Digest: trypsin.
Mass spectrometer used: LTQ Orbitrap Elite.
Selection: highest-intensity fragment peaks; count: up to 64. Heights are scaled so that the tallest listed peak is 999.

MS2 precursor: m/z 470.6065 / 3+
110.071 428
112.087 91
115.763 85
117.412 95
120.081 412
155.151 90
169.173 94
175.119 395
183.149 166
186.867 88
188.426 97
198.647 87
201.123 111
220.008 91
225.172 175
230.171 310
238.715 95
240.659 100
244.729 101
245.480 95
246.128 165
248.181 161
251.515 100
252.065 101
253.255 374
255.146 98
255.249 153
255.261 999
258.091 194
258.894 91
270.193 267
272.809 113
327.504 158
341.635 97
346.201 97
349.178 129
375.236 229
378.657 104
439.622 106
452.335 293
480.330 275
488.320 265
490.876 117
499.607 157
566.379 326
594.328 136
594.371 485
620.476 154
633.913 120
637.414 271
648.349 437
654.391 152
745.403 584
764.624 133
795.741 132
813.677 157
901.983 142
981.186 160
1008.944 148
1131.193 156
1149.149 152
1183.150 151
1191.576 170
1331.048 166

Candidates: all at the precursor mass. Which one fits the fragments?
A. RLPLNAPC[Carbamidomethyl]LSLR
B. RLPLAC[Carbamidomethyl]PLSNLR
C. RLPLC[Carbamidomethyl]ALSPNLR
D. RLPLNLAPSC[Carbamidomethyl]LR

A
Ion types: b and y; matched: 8 for A, 3 for B, 3 for C and 4 for D.

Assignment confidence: 99%
Ion assignments: 112.087 immonium R-NH3, 175.119 y1, 270.193 b2, 375.236 y3, 452.335 a4, 480.330 b4, 488.320 y4, 566.379 a5, 594.371 b5, 648.349 y5, 745.403 y6